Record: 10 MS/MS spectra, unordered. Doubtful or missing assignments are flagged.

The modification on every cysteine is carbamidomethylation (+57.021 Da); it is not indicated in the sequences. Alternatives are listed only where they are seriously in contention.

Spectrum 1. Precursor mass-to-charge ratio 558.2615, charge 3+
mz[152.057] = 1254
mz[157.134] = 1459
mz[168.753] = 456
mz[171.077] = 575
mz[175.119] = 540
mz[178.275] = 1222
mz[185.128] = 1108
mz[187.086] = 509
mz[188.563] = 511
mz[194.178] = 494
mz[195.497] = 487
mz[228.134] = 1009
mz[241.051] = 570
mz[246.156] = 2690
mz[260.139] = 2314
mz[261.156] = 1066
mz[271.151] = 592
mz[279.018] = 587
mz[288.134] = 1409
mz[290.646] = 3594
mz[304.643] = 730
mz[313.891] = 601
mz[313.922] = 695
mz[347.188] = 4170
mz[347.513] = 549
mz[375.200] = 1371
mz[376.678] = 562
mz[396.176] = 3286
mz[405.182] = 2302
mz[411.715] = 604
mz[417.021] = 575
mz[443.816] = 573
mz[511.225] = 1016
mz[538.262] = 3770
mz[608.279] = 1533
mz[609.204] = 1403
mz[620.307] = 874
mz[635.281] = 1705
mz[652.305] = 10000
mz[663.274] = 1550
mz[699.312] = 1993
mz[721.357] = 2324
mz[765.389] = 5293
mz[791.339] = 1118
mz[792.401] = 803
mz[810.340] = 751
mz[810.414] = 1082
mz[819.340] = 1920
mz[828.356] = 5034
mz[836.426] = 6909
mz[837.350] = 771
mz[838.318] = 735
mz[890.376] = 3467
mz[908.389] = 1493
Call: ESSRS[+79.9663]PIALNYEAR (prob. 0.60); else ESS[+79.9663]RSPIALNYEAR (prob. 0.20); else ES[+79.9663]SRSPIALNYEAR (prob. 0.15)
Positional isomers that this scan does not fully resolve.
Marked peaks (best match):
mz[152.057] = 1254 <?>
mz[157.134] = 1459 <internal IA-CO>
mz[168.753] = 456 <?>
mz[171.077] = 575 <?>
mz[175.119] = 540 <y1>
mz[178.275] = 1222 <?>
mz[185.128] = 1108 <internal IA>
mz[187.086] = 509 <?>
mz[188.563] = 511 <?>
mz[194.178] = 494 <?>
mz[195.497] = 487 <?>
mz[228.134] = 1009 <internal LN>
mz[241.051] = 570 <?>
mz[246.156] = 2690 <y2>
mz[260.139] = 2314 <?>
mz[261.156] = 1066 <?>
mz[271.151] = 592 <?>
mz[279.018] = 587 <?>
mz[288.134] = 1409 <?>
mz[290.646] = 3594 <?>
mz[304.643] = 730 <?>
mz[313.891] = 601 <?>
mz[313.922] = 695 <?>
mz[347.188] = 4170 <?>
mz[347.513] = 549 <?>
mz[375.200] = 1371 <y3>
mz[376.678] = 562 <?>
mz[396.176] = 3286 <?>
mz[405.182] = 2302 <?>
mz[411.715] = 604 <?>
mz[417.021] = 575 <?>
mz[443.816] = 573 <?>
mz[511.225] = 1016 <?>
mz[538.262] = 3770 <y4>
mz[608.279] = 1533 <?>
mz[609.204] = 1403 <b5-H2O>
mz[620.307] = 874 <?>
mz[635.281] = 1705 <y5-NH3>
mz[652.305] = 10000 <y5>
mz[663.274] = 1550 <?>
mz[699.312] = 1993 <?>
mz[721.357] = 2324 <?>
mz[765.389] = 5293 <y6>
mz[791.339] = 1118 <?>
mz[792.401] = 803 <?>
mz[810.340] = 751 <?>
mz[810.414] = 1082 <b8-H3PO4>
mz[819.340] = 1920 <b7-H2O>
mz[828.356] = 5034 <?>
mz[836.426] = 6909 <y7>
mz[837.350] = 771 <b7>
mz[838.318] = 735 <?>
mz[890.376] = 3467 <b8-H2O>
mz[908.389] = 1493 <b8>

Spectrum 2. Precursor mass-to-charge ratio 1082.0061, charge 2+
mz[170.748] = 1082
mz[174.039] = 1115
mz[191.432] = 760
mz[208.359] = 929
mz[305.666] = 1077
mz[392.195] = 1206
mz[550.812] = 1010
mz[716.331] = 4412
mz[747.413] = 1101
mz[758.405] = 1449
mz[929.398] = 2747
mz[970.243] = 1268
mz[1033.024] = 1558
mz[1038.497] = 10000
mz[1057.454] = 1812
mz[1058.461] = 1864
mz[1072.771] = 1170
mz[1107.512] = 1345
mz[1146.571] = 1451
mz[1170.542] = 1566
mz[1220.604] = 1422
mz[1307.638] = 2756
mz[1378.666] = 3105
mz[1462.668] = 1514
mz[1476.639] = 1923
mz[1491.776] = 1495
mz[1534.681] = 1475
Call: no confident match

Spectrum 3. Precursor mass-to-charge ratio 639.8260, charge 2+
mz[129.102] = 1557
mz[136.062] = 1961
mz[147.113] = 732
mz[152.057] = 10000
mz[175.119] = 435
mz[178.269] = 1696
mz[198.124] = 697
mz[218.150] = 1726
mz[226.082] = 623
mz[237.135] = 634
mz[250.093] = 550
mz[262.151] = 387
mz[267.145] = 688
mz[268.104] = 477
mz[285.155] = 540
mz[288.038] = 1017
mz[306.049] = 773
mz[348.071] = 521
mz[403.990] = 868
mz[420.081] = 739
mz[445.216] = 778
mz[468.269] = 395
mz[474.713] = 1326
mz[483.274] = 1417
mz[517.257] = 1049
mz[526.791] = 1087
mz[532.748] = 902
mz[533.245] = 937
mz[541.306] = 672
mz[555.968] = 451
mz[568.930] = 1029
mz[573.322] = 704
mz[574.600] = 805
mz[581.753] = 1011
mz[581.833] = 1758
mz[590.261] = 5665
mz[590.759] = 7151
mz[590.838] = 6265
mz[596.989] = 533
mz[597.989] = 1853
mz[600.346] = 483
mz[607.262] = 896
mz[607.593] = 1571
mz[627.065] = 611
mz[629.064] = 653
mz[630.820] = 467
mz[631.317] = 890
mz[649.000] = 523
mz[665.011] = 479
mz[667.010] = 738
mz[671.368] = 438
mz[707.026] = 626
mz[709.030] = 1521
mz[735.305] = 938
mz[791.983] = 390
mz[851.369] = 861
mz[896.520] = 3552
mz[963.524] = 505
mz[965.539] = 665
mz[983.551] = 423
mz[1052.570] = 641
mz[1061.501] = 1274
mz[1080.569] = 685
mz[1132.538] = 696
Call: KSS[+79.9663]PKENPIAK (prob. 0.65); else KS[+79.9663]SPKENPIAK (prob. 0.35)
Positional isomers that this scan does not fully resolve.
Marked peaks (best match):
mz[129.102] = 1557 <y1-H2O>
mz[136.062] = 1961 <?>
mz[147.113] = 732 <y1>
mz[152.057] = 10000 <?>
mz[175.119] = 435 <?>
mz[178.269] = 1696 <?>
mz[198.124] = 697 <b2-H2O>
mz[218.150] = 1726 <y2>
mz[226.082] = 623 <?>
mz[237.135] = 634 <?>
mz[250.093] = 550 <?>
mz[262.151] = 387 <?>
mz[267.145] = 688 <?>
mz[268.104] = 477 <?>
mz[285.155] = 540 <b3-H3PO4>
mz[288.038] = 1017 <?>
mz[306.049] = 773 <?>
mz[348.071] = 521 <?>
mz[403.990] = 868 <?>
mz[420.081] = 739 <?>
mz[445.216] = 778 <?>
mz[468.269] = 395 <?>
mz[474.713] = 1326 <b8^2+>
mz[483.274] = 1417 <y9-H3PO4^2+>
mz[517.257] = 1049 <?>
mz[526.791] = 1087 <y10-H3PO4^2+>
mz[532.748] = 902 <?>
mz[533.245] = 937 <?>
mz[541.306] = 672 <?>
mz[555.968] = 451 <?>
mz[568.930] = 1029 <?>
mz[573.322] = 704 <?>
mz[574.600] = 805 <?>
mz[581.753] = 1011 <?>
mz[581.833] = 1758 <?>
mz[590.261] = 5665 <?>
mz[590.759] = 7151 <?>
mz[590.838] = 6265 <parent-H3PO4^2+>
mz[596.989] = 533 <?>
mz[597.989] = 1853 <?>
mz[600.346] = 483 <?>
mz[607.262] = 896 <?>
mz[607.593] = 1571 <?>
mz[627.065] = 611 <?>
mz[629.064] = 653 <?>
mz[630.820] = 467 <parent-H2O^2+>
mz[631.317] = 890 <parent-NH3^2+>
mz[649.000] = 523 <?>
mz[665.011] = 479 <?>
mz[667.010] = 738 <?>
mz[671.368] = 438 <y6>
mz[707.026] = 626 <?>
mz[709.030] = 1521 <?>
mz[735.305] = 938 <?>
mz[791.983] = 390 <?>
mz[851.369] = 861 <b7>
mz[896.520] = 3552 <y8>
mz[963.524] = 505 <b9-H3PO4>
mz[965.539] = 665 <y9-H3PO4>
mz[983.551] = 423 <?>
mz[1052.570] = 641 <y10-H3PO4>
mz[1061.501] = 1274 <b9>
mz[1080.569] = 685 <?>
mz[1132.538] = 696 <b10>

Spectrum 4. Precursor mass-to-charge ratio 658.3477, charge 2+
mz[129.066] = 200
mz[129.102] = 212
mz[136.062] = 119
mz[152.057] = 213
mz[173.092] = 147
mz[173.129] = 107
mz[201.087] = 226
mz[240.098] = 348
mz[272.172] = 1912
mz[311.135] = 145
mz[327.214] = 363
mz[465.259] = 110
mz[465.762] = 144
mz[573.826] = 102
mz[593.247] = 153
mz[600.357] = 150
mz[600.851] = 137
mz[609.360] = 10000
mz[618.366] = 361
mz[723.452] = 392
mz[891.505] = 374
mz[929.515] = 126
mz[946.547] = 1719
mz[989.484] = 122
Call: unknown

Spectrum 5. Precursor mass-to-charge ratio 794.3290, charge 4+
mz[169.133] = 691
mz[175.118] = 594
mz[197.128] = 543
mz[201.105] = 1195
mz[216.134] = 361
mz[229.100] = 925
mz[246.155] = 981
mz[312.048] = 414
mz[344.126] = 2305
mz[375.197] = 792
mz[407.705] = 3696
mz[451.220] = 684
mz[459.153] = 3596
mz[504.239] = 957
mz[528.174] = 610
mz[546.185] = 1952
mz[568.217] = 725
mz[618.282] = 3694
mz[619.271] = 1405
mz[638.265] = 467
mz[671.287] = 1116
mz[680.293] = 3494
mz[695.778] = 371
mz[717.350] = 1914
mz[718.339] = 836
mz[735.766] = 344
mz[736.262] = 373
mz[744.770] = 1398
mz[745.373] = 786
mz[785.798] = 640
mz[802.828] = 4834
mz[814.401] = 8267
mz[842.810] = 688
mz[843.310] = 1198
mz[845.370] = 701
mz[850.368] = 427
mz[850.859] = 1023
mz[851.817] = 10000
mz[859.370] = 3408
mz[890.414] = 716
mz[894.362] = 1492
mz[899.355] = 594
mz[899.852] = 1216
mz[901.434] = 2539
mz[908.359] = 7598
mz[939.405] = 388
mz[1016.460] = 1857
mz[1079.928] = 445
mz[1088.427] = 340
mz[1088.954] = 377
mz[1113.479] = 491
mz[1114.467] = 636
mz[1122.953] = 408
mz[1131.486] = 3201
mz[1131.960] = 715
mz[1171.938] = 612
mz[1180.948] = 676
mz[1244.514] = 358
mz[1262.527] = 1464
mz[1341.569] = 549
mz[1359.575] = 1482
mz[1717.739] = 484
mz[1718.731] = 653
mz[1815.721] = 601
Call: SKESVHNHS[+79.9663]DGDDVDIPMDDSPVNEEAR (prob. 0.45); else SKES[+79.9663]VHNHSDGDDVDIPMDDSPVNEEAR (prob. 0.45); else S[+79.9663]KESVHNHSDGDDVDIPMDDSPVNEEAR (prob. 0.05)
Positional isomers that this scan does not fully resolve.
Marked peaks (best match):
mz[169.133] = 691 <internal PV-CO>
mz[175.118] = 594 <y1>
mz[197.128] = 543 <internal PV>
mz[201.105] = 1195 <internal PM-CO>
mz[216.134] = 361 <b2>
mz[229.100] = 925 <internal PM>
mz[246.155] = 981 <y2>
mz[312.048] = 414 <?>
mz[344.126] = 2305 <internal PMD>
mz[375.197] = 792 <y3>
mz[407.705] = 3696 <y7^2+>
mz[451.220] = 684 <y8^2+>
mz[459.153] = 3596 <internal PMDD>
mz[504.239] = 957 <y4>
mz[528.174] = 610 <?>
mz[546.185] = 1952 <internal PMDDS>
mz[568.217] = 725 <b15^3+>
mz[618.282] = 3694 <y5>
mz[619.271] = 1405 <?>
mz[638.265] = 467 <b17^3+>
mz[671.287] = 1116 <y12-H2O^2+>
mz[680.293] = 3494 <y12^2+>
mz[695.778] = 371 <b13-H3PO4^2+>
mz[717.350] = 1914 <y6>
mz[718.339] = 836 <?>
mz[735.766] = 344 <b13-H2O^2+>
mz[736.262] = 373 <b13-NH3^2+>
mz[744.770] = 1398 <b13^2+>
mz[745.373] = 786 <?>
mz[785.798] = 640 <b14-NH3^2+>
mz[802.828] = 4834 <b15-H3PO4^2+>
mz[814.401] = 8267 <y7>
mz[842.810] = 688 <b15-H2O^2+>
mz[843.310] = 1198 <b15-NH3^2+>
mz[845.370] = 701 <?>
mz[850.368] = 427 <?>
mz[850.859] = 1023 <?>
mz[851.817] = 10000 <b15^2+>
mz[859.370] = 3408 <b16-H3PO4^2+>
mz[890.414] = 716 <?>
mz[894.362] = 1492 <?>
mz[899.355] = 594 <b16-H2O^2+>
mz[899.852] = 1216 <b16-NH3^2+>
mz[901.434] = 2539 <y8>
mz[908.359] = 7598 <b16^2+>
mz[939.405] = 388 <?>
mz[1016.460] = 1857 <y9>
mz[1079.928] = 445 <b19^2+>
mz[1088.427] = 340 <?>
mz[1088.954] = 377 <?>
mz[1113.479] = 491 <y10-H2O>
mz[1114.467] = 636 <y10-NH3>
mz[1122.953] = 408 <?>
mz[1131.486] = 3201 <y10>
mz[1131.960] = 715 <b21-H3PO4^2+>
mz[1171.938] = 612 <b21-H2O^2+>
mz[1180.948] = 676 <b21^2+>
mz[1244.514] = 358 <y11-H2O>
mz[1262.527] = 1464 <y11>
mz[1341.569] = 549 <y12-H2O>
mz[1359.575] = 1482 <y12>
mz[1717.739] = 484 <b16-H3PO4>
mz[1718.731] = 653 <b16-H3PO4 isotope>
mz[1815.721] = 601 <b16>

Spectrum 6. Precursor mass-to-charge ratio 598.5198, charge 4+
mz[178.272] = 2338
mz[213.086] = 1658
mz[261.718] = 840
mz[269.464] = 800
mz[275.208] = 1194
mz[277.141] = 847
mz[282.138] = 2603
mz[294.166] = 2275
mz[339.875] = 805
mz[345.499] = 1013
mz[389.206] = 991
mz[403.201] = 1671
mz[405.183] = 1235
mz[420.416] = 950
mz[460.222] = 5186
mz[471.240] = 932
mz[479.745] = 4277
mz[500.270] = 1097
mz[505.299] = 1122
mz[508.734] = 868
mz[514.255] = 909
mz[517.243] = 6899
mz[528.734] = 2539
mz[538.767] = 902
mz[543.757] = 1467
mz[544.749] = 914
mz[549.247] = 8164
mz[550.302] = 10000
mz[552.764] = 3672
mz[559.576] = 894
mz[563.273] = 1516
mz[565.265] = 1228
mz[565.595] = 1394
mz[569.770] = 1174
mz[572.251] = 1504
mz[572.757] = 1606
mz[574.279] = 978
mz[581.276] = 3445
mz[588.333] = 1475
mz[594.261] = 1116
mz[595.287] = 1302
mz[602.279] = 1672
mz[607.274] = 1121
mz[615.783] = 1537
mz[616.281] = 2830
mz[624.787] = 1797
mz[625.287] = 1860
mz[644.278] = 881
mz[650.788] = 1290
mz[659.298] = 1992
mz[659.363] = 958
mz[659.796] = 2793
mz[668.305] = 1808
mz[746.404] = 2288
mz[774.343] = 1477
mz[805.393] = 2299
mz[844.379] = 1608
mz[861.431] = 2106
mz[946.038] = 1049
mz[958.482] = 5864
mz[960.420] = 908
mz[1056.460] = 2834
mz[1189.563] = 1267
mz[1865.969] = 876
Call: HRPGDIENNAGSSPDSAT[+79.9663]TEKK (prob. 0.80); else HRPGDIENNAGSSPDS[+79.9663]ATTEKK (prob. 0.10); else HRPGDIENNAGSSPDSATT[+79.9663]EKK (prob. 0.10)
Positional isomers that this scan does not fully resolve.
Marked peaks (best match):
mz[178.272] = 2338 <?>
mz[213.086] = 1658 <internal PD>
mz[261.718] = 840 <?>
mz[269.464] = 800 <?>
mz[275.208] = 1194 <y2>
mz[277.141] = 847 <b2-NH3>
mz[282.138] = 2603 <b5^2+>
mz[294.166] = 2275 <b2>
mz[339.875] = 805 <?>
mz[345.499] = 1013 <?>
mz[389.206] = 991 <?>
mz[403.201] = 1671 <b7^2+>
mz[405.183] = 1235 <?>
mz[420.416] = 950 <?>
mz[460.222] = 5186 <b8^2+>
mz[471.240] = 932 <?>
mz[479.745] = 4277 <y9-H3PO4^2+>
mz[500.270] = 1097 <?>
mz[505.299] = 1122 <y4>
mz[508.734] = 868 <b9-NH3^2+>
mz[514.255] = 909 <?>
mz[517.243] = 6899 <b9^2+>
mz[528.734] = 2539 <y9^2+>
mz[538.767] = 902 <?>
mz[543.757] = 1467 <b10-H2O^2+>
mz[544.749] = 914 <?>
mz[549.247] = 8164 <?>
mz[550.302] = 10000 <?>
mz[552.764] = 3672 <b10^2+>
mz[559.576] = 894 <?>
mz[563.273] = 1516 <b5>
mz[565.265] = 1228 <?>
mz[565.595] = 1394 <?>
mz[569.770] = 1174 <?>
mz[572.251] = 1504 <y10^2+>
mz[572.757] = 1606 <b11-NH3^2+>
mz[574.279] = 978 <?>
mz[581.276] = 3445 <b11^2+>
mz[588.333] = 1475 <y5-H3PO4>
mz[594.261] = 1116 <parent-NH3^4+>
mz[595.287] = 1302 <y12-H3PO4^2+>
mz[602.279] = 1672 <?>
mz[607.274] = 1121 <?>
mz[615.783] = 1537 <?>
mz[616.281] = 2830 <b12-NH3^2+>
mz[624.787] = 1797 <b12^2+>
mz[625.287] = 1860 <b12^2+ isotope>
mz[644.278] = 881 <y12^2+>
mz[650.788] = 1290 <?>
mz[659.298] = 1992 <b13-H2O^2+>
mz[659.363] = 958 <y6-H3PO4>
mz[659.796] = 2793 <b13-NH3^2+>
mz[668.305] = 1808 <b13^2+>
mz[746.404] = 2288 <y7-H3PO4>
mz[774.343] = 1477 <b15^2+>
mz[805.393] = 2299 <b7>
mz[844.379] = 1608 <y7>
mz[861.431] = 2106 <y8-H3PO4>
mz[946.038] = 1049 <?>
mz[958.482] = 5864 <y9-H3PO4>
mz[960.420] = 908 <?>
mz[1056.460] = 2834 <y9>
mz[1189.563] = 1267 <y12-H3PO4>
mz[1865.969] = 876 <?>

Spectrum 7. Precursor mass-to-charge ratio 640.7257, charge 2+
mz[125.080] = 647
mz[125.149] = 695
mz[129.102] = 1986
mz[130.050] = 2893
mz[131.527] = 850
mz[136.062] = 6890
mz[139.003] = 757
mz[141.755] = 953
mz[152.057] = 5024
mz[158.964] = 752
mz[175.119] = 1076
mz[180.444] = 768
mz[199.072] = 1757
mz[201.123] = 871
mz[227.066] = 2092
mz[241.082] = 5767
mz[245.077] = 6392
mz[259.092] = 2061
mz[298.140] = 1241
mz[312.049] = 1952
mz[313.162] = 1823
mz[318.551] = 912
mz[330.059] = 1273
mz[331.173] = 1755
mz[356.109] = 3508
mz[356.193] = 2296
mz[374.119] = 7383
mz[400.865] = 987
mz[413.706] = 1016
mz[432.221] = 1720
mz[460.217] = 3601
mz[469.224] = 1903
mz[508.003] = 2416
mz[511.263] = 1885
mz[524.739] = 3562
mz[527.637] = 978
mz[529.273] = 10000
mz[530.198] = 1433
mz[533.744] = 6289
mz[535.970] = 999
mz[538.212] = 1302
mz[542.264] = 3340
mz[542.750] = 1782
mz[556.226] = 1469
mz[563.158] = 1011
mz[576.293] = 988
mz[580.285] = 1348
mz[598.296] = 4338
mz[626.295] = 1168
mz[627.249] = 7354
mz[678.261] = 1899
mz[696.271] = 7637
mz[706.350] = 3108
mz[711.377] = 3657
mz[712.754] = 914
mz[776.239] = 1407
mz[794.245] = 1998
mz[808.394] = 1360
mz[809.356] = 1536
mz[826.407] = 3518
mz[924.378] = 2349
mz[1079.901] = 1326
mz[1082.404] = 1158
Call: [+42.0106]-SEDLS[+79.9663]PTSS[+79.9663]R (prob. 0.70); else [+42.0106]-SEDLS[+79.9663]PTS[+79.9663]SR (prob. 0.25)
Positional isomers that this scan does not fully resolve.
Marked peaks (best match):
mz[125.080] = 647 <?>
mz[125.149] = 695 <?>
mz[129.102] = 1986 <?>
mz[130.050] = 2893 <b1>
mz[131.527] = 850 <?>
mz[136.062] = 6890 <?>
mz[139.003] = 757 <?>
mz[141.755] = 953 <?>
mz[152.057] = 5024 <?>
mz[158.964] = 752 <?>
mz[175.119] = 1076 <y1>
mz[180.444] = 768 <?>
mz[199.072] = 1757 <?>
mz[201.123] = 871 <?>
mz[227.066] = 2092 <?>
mz[241.082] = 5767 <b2-H2O>
mz[245.077] = 6392 <?>
mz[259.092] = 2061 <b2>
mz[298.140] = 1241 <?>
mz[312.049] = 1952 <?>
mz[313.162] = 1823 <?>
mz[318.551] = 912 <?>
mz[330.059] = 1273 <?>
mz[331.173] = 1755 <y3-H3PO4>
mz[356.109] = 3508 <b3-H2O>
mz[356.193] = 2296 <?>
mz[374.119] = 7383 <b3>
mz[400.865] = 987 <?>
mz[413.706] = 1016 <?>
mz[432.221] = 1720 <y4-H3PO4>
mz[460.217] = 3601 <?>
mz[469.224] = 1903 <?>
mz[508.003] = 2416 <?>
mz[511.263] = 1885 <?>
mz[524.739] = 3562 <?>
mz[527.637] = 978 <?>
mz[529.273] = 10000 <y5-H3PO4>
mz[530.198] = 1433 <y4>
mz[533.744] = 6289 <?>
mz[535.970] = 999 <?>
mz[538.212] = 1302 <?>
mz[542.264] = 3340 <?>
mz[542.750] = 1782 <?>
mz[556.226] = 1469 <b5-H3PO4>
mz[563.158] = 1011 <?>
mz[576.293] = 988 <?>
mz[580.285] = 1348 <?>
mz[598.296] = 4338 <?>
mz[626.295] = 1168 <?>
mz[627.249] = 7354 <y5>
mz[678.261] = 1899 <?>
mz[696.271] = 7637 <y6-H3PO4>
mz[706.350] = 3108 <?>
mz[711.377] = 3657 <?>
mz[712.754] = 914 <?>
mz[776.239] = 1407 <y6-H2O>
mz[794.245] = 1998 <y6>
mz[808.394] = 1360 <?>
mz[809.356] = 1536 <y7-H3PO4>
mz[826.407] = 3518 <?>
mz[924.378] = 2349 <y8-H3PO4>
mz[1079.901] = 1326 <?>
mz[1082.404] = 1158 <?>

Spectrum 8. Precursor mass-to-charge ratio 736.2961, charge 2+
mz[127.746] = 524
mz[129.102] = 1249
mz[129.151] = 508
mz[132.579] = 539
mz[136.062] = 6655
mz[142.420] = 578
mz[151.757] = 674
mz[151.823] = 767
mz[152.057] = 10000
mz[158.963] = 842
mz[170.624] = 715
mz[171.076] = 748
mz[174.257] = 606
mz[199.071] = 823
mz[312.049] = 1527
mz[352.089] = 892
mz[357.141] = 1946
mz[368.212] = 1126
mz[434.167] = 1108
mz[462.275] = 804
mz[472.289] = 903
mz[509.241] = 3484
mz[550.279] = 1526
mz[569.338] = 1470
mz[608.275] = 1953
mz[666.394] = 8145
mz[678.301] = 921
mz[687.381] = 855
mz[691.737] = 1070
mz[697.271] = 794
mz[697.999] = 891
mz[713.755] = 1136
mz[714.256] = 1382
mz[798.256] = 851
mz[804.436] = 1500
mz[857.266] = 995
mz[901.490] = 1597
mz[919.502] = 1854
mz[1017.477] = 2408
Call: no reliable match

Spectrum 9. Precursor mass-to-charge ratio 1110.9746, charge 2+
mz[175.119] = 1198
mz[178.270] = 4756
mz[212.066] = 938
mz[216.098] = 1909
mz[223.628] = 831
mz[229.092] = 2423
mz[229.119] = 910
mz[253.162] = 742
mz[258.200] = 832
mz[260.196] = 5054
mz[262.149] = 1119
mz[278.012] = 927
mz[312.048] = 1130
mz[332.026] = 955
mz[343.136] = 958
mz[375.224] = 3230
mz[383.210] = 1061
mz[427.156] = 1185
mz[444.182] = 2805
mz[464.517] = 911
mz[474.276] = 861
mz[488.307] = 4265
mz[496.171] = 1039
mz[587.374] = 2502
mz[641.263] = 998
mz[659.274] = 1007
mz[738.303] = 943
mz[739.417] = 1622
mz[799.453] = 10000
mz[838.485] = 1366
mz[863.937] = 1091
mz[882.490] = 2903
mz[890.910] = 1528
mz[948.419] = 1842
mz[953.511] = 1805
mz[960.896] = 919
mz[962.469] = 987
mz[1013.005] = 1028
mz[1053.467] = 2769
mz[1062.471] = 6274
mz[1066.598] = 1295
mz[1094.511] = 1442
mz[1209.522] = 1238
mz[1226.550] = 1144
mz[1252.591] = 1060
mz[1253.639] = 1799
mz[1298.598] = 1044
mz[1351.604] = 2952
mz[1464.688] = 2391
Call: NNNTSQIS[+79.9663]STNT[+79.9663]PDVIDLK (prob. 0.60); else NNNTSQISS[+79.9663]TNT[+79.9663]PDVIDLK (prob. 0.30); else NNNTSQISST[+79.9663]NT[+79.9663]PDVIDLK (prob. 0.05)
Positional isomers that this scan does not fully resolve.
Marked peaks (best match):
mz[175.119] = 1198 <?>
mz[178.270] = 4756 <?>
mz[212.066] = 938 <b2-NH3>
mz[216.098] = 1909 <internal NT>
mz[223.628] = 831 <?>
mz[229.092] = 2423 <b2>
mz[229.119] = 910 <internal ID>
mz[253.162] = 742 <?>
mz[258.200] = 832 <?>
mz[260.196] = 5054 <y2>
mz[262.149] = 1119 <?>
mz[278.012] = 927 <?>
mz[312.048] = 1130 <?>
mz[332.026] = 955 <?>
mz[343.136] = 958 <b3>
mz[375.224] = 3230 <y3>
mz[383.210] = 1061 <?>
mz[427.156] = 1185 <b4-NH3>
mz[444.182] = 2805 <b4>
mz[464.517] = 911 <?>
mz[474.276] = 861 <?>
mz[488.307] = 4265 <y4>
mz[496.171] = 1039 <internal SQIS[+79.9663]>
mz[587.374] = 2502 <y5>
mz[641.263] = 998 <b6-H2O>
mz[659.274] = 1007 <b6>
mz[738.303] = 943 <?>
mz[739.417] = 1622 <?>
mz[799.453] = 10000 <y7>
mz[838.485] = 1366 <?>
mz[863.937] = 1091 <?>
mz[882.490] = 2903 <y8-H3PO4>
mz[890.910] = 1528 <?>
mz[948.419] = 1842 <?>
mz[953.511] = 1805 <?>
mz[960.896] = 919 <?>
mz[962.469] = 987 <?>
mz[1013.005] = 1028 <?>
mz[1053.467] = 2769 <?>
mz[1062.471] = 6274 <?>
mz[1066.598] = 1295 <?>
mz[1094.511] = 1442 <y9>
mz[1209.522] = 1238 <?>
mz[1226.550] = 1144 <?>
mz[1252.591] = 1060 <?>
mz[1253.639] = 1799 <?>
mz[1298.598] = 1044 <?>
mz[1351.604] = 2952 <y12-H3PO4>
mz[1464.688] = 2391 <y13-H3PO4>

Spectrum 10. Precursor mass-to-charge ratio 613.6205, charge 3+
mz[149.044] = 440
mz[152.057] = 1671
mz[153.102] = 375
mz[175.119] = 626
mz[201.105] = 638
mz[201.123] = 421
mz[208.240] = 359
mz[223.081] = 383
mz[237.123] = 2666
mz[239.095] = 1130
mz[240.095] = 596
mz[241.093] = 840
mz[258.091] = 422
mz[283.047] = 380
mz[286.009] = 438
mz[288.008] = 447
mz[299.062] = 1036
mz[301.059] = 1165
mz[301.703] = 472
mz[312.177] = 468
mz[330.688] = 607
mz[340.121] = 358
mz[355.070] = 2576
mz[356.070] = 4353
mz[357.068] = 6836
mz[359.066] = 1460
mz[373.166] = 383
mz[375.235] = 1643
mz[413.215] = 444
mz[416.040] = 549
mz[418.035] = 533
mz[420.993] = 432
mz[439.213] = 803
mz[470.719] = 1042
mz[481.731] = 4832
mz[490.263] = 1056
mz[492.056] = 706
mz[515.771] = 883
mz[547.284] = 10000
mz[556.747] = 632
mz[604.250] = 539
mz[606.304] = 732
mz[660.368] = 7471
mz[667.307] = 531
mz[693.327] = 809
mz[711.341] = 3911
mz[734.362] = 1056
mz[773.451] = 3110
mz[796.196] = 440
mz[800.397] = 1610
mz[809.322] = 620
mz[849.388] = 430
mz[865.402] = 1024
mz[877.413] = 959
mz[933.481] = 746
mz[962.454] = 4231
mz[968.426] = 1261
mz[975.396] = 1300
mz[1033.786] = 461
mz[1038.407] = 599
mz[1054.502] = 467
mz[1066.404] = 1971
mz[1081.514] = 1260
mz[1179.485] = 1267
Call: [+42.0106]-VDARGS[+79.9663]TPCLIGDSIR (prob. 0.65); else [+42.0106]-VDARGST[+79.9663]PCLIGDSIR (prob. 0.30)
Positional isomers that this scan does not fully resolve.
Marked peaks (best match):
mz[149.044] = 440 <?>
mz[152.057] = 1671 <?>
mz[153.102] = 375 <?>
mz[175.119] = 626 <y1>
mz[201.105] = 638 <?>
mz[201.123] = 421 <internal SI>
mz[208.240] = 359 <?>
mz[223.081] = 383 <?>
mz[237.123] = 2666 <y4-NH3^2+>
mz[239.095] = 1130 <?>
mz[240.095] = 596 <?>
mz[241.093] = 840 <?>
mz[258.091] = 422 <internal PC>
mz[283.047] = 380 <?>
mz[286.009] = 438 <?>
mz[288.008] = 447 <?>
mz[299.062] = 1036 <?>
mz[301.059] = 1165 <?>
mz[301.703] = 472 <?>
mz[312.177] = 468 <?>
mz[330.688] = 607 <y6^2+>
mz[340.121] = 358 <?>
mz[355.070] = 2576 <?>
mz[356.070] = 4353 <?>
mz[357.068] = 6836 <?>
mz[359.066] = 1460 <?>
mz[373.166] = 383 <internal IGDS>
mz[375.235] = 1643 <y3>
mz[413.215] = 444 <?>
mz[416.040] = 549 <?>
mz[418.035] = 533 <?>
mz[420.993] = 432 <?>
mz[439.213] = 803 <?>
mz[470.719] = 1042 <?>
mz[481.731] = 4832 <?>
mz[490.263] = 1056 <y4>
mz[492.056] = 706 <?>
mz[515.771] = 883 <y9^2+>
mz[547.284] = 10000 <y5>
mz[556.747] = 632 <?>
mz[604.250] = 539 <?>
mz[606.304] = 732 <?>
mz[660.368] = 7471 <y6>
mz[667.307] = 531 <?>
mz[693.327] = 809 <?>
mz[711.341] = 3911 <b7-H3PO4>
mz[734.362] = 1056 <?>
mz[773.451] = 3110 <y7>
mz[796.196] = 440 <?>
mz[800.397] = 1610 <y15-H3PO4^2+>
mz[809.322] = 620 <b7>
mz[849.388] = 430 <y15^2+>
mz[865.402] = 1024 <?>
mz[877.413] = 959 <?>
mz[933.481] = 746 <y8>
mz[962.454] = 4231 <?>
mz[968.426] = 1261 <b9-H3PO4>
mz[975.396] = 1300 <?>
mz[1033.786] = 461 <?>
mz[1038.407] = 599 <a9>
mz[1054.502] = 467 <?>
mz[1066.404] = 1971 <b9>
mz[1081.514] = 1260 <b10-H3PO4>
mz[1179.485] = 1267 <b10>

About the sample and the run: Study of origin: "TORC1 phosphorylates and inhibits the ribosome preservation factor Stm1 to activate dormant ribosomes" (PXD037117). Species listed for the study: Saccharomyces cerevisiae and Homo sapiens. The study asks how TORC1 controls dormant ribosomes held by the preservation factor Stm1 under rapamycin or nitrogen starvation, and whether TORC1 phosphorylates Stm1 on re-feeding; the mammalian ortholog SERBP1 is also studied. Recorded on Orbitrap Fusion Lumos.